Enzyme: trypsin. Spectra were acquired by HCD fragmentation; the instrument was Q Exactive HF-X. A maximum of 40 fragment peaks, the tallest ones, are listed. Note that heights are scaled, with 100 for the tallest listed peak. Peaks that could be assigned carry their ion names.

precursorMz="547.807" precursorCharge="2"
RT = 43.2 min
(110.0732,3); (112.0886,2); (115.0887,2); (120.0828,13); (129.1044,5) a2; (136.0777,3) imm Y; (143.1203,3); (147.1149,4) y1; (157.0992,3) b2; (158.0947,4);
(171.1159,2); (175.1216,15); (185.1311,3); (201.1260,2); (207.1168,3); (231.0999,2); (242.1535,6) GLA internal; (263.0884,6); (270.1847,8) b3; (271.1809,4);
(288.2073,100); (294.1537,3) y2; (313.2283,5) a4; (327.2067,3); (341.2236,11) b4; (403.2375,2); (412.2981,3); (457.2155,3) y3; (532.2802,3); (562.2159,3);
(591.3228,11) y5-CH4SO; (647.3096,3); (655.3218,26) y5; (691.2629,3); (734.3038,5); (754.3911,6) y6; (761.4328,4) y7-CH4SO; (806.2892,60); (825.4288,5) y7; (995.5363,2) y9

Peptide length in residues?
Length: 10 residues.

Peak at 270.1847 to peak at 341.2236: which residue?
It works out to 71.0389, which fits alanine (A) (residue mass 71.0371).

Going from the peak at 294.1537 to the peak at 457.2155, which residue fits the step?
Gap of 163.0618 observed, consistent with residue mass 163.0633 for tyrosine (Y).

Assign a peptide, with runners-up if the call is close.
VGLAVPTYM(ox)K (firm)

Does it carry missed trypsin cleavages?
Missed cleavages: none.

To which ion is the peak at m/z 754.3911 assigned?
What appears at m/z 754.3911 is y6, namely the last 6 residues (VPTYMK), charge 1+.

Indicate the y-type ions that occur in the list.
y1, y2, y3, y5, y6, y7 and y9.